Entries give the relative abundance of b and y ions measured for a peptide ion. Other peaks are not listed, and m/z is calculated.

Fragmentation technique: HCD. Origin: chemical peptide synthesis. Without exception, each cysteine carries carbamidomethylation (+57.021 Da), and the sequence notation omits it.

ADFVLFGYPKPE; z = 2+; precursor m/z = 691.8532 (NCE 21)
1) 148.060 2 y1
2) 187.071 3 b2
3) 245.113 73 y2
4) 334.140 40 b3
5) 373.208 5 y3
6) 433.208 50 b4
7) 470.261 72 y4
8) 475.753 2 y8^2
9) 525.287 3 y9^2
10) 546.292 50 b5
11) 598.821 11 y10^2
12) 633.324 26 y5
13) 690.346 95 y6
14) 693.361 35 b6
15) 750.382 15 b7
16) 837.414 100 y7
17) 913.445 53 b8
18) 950.498 73 y8
19) 1010.498 2 b9
20) 1049.567 11 y9
21) 1138.593 14 b10
22) 1196.635 3 y10

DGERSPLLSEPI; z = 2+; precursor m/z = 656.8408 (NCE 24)
1) 132.102 2 y1
2) 229.155 100 y2
3) 358.197 3 y3
4) 378.188 1 b7^2
5) 434.730 4 b8^2
6) 445.229 2 y4
7) 458.199 1 b4
8) 478.246 2 b9^2
9) 542.767 3 b10^2
10) 545.231 1 b5
11) 558.313 1 y5
12) 591.293 2 b11^2
13) 755.368 5 b7
14) 768.450 1 y7
15) 855.482 1 y8
16) 868.452 14 b8
17) 955.484 7 b9
18) 1084.527 66 b10

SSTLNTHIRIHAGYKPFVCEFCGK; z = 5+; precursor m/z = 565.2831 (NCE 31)
1) 147.113 34 y1
2) 175.071 81 b2
3) 204.134 24 y2
4) 364.165 32 y3
5) 400.657 15 y6^2
6) 572.252 52 y9^2
7) 630.844 9 b11^2
8) 636.299 15 y10^2
9) 656.991 23 y16^3
10) 694.685 43 y17^3
11) 740.372 55 y18^3
12) 746.342 16 y12^2
13) 774.054 50 y19^3
14) 781.860 23 y13^2
15) 800.307 65 y6
16) 812.068 100 y20^3
17) 849.763 15 y21^3
18) 899.375 30 y7
19) 1143.496 47 y9

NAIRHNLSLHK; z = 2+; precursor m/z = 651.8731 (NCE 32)
1) 147.113 17 y1
2) 186.087 5 b2
3) 284.172 51 y2
4) 299.171 3 b3
5) 353.691 4 b6^2
6) 397.256 8 y3
7) 410.233 8 b7^2
8) 453.749 28 b8^2
9) 455.272 10 b4
10) 484.288 11 y4
11) 510.291 12 b9^2
12) 559.333 3 y9^2
13) 578.820 35 b10^2
14) 592.331 5 b5
15) 597.372 4 y5
16) 706.374 6 b6
17) 711.415 3 y6
18) 819.458 10 b7
19) 848.474 7 y7
20) 906.490 19 b8
21) 1004.575 3 y8
22) 1019.574 100 b9
23) 1156.633 8 b10

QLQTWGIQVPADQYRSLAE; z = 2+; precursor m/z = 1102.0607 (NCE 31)
1) 148.060 1 y1
2) 242.150 10 b2
3) 370.208 13 b3
4) 471.256 6 b4
5) 575.315 4 y5
6) 657.336 2 b5
7) 714.357 6 b6
8) 738.378 5 y6
9) 827.441 4 b7
10) 866.437 20 y7
11) 955.500 3 b8
12) 981.464 8 y8
13) 1028.534 1 b18^2
14) 1052.501 3 y9
15) 1054.568 3 b9
16) 1149.553 100 y10
17) 1248.622 22 y11
18) 1376.680 21 y12
19) 1489.765 6 y13
20) 1546.786 27 y14
21) 1732.865 8 y15
22) 1833.913 7 y16
23) 1961.972 1 y17

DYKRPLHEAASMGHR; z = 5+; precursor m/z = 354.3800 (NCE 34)
1) 156.593 18 y2^2
2) 175.119 100 y1
3) 185.103 10 y3^2
4) 250.624 8 y4^2
5) 279.098 2 b2
6) 282.150 2 b4^2
7) 294.140 16 y5^2
8) 304.168 7 b7^3
9) 312.178 30 y2
10) 329.658 9 y6^2
11) 347.182 6 b8^3
12) 365.177 2 y7^2
13) 369.199 94 y3
14) 370.861 4 b9^3
15) 455.748 18 b7^2
16) 500.240 25 y4
17) 520.270 11 b8^2
18) 555.788 10 b9^2
19) 563.294 3 b4
20) 587.272 21 y5
21) 591.307 5 b10^2
22) 634.823 2 b11^2
23) 658.309 10 y6
24) 729.346 3 y7

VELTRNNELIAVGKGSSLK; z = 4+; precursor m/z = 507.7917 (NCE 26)
1) 147.113 5 y1
2) 229.118 23 b2
3) 260.197 2 y2
4) 320.534 1 y10^3
5) 338.703 1 y7^2
6) 342.202 1 b3
7) 388.237 3 y8^2
8) 414.222 1 b7^2
9) 423.756 5 y9^2
10) 439.258 1 y13^3
11) 478.743 1 b8^2
12) 480.298 16 y10^2
13) 491.282 4 y5
14) 513.295 2 b14^3
15) 529.306 2 y15^3
16) 535.285 2 b9^2
17) 536.840 4 y11^2
18) 561.313 1 b16^3
19) 562.988 15 y16^3
20) 590.323 1 b17^3
21) 591.828 1 b10^2
22) 600.683 100 y17^3
23) 601.361 31 y12^2
24) 619.377 2 y6
25) 627.346 1 b11^2
26) 643.697 48 y18^3
27) 658.383 2 y13^2
28) 676.399 7 y7
29) 676.880 1 b12^2
30) 715.404 1 y14^2
31) 775.467 3 y8
32) 841.465 3 b16^2
33) 846.504 5 y9
34) 959.588 2 y10

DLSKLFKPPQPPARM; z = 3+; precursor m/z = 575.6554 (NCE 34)
1) 150.058 5 y1
2) 229.118 18 b2
3) 237.628 1 y4^2
4) 286.155 12 y5^2
5) 316.150 5 b3
6) 398.710 9 y7^2
7) 444.245 5 b4
8) 447.237 100 y8^2
9) 465.276 9 b8^2
10) 474.249 12 y4
11) 511.284 13 y9^2
12) 513.803 4 b9^2
13) 557.329 12 b5
14) 571.302 83 y5
15) 577.832 8 b10^2
16) 584.818 10 y10^2
17) 626.358 2 b11^2
18) 641.360 20 y11^2
19) 699.361 8 y6
20) 704.398 7 b6
21) 705.408 10 y12^2
22) 748.924 15 y13^2
23) 796.413 28 y7
24) 832.493 4 b7
25) 893.466 55 y8
26) 929.545 1 b8
27) 1021.561 3 y9
28) 1154.657 1 b10
29) 1168.630 2 y10

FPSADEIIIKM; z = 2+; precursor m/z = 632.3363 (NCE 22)
1) 150.058 11 y1
2) 245.128 23 b2
3) 278.153 58 y2
4) 391.237 14 y3
5) 504.321 9 y4
6) 557.811 16 b10^2
7) 558.802 100 y10^2
8) 760.351 14 b7
9) 861.475 10 y7
10) 873.435 40 b8
11) 932.512 11 y8
12) 986.519 81 b9
13) 1019.544 53 y9

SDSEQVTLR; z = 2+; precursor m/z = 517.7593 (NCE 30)
1) 175.119 27 y1
2) 203.066 58 b2
3) 288.203 19 y2
4) 290.098 18 b3
5) 308.692 8 y5^2
6) 389.251 73 y3
7) 416.730 9 y7^2
8) 419.141 4 b4
9) 488.319 83 y4
10) 547.199 2 b5
11) 616.378 100 y5
12) 745.420 39 y6
13) 832.452 83 y7
14) 947.479 4 y8

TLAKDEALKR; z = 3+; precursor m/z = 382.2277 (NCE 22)
1) 175.119 2 y1
2) 208.653 1 y3^2
3) 215.139 11 b2
4) 244.171 5 y4^2
5) 286.176 1 b3
6) 303.214 2 y2
7) 308.692 6 y5^2
8) 329.674 1 b6^2
9) 365.193 1 b7^2
10) 366.206 2 y6^2
11) 414.271 1 b4
12) 416.298 3 y3
13) 421.735 1 b8^2
14) 430.253 8 y7^2
15) 465.772 100 y8^2
16) 487.335 2 y4
17) 522.314 10 y9^2
18) 529.298 3 b5
19) 616.378 1 y5
20) 658.341 1 b6
21) 729.378 1 b7
22) 731.405 6 y6
23) 859.500 1 y7

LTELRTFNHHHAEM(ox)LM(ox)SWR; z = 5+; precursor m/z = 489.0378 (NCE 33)
1) 175.119 23 y1
2) 215.139 11 b2
3) 298.136 2 y4^2
4) 354.679 3 y5^2
5) 361.198 21 y2
6) 428.196 2 y6^2
7) 448.230 100 y3
8) 462.906 2 b11^3
9) 529.599 20 b13^3
10) 578.611 18 b14^3
11) 595.266 33 y4
12) 596.766 3 y9^2
13) 665.295 3 y10^2
14) 693.855 2 b11^2
15) 700.000 2 y16^3
16) 708.350 10 y5
17) 793.895 8 b13^2
18) 867.412 7 b14^2
19) 975.526 2 b8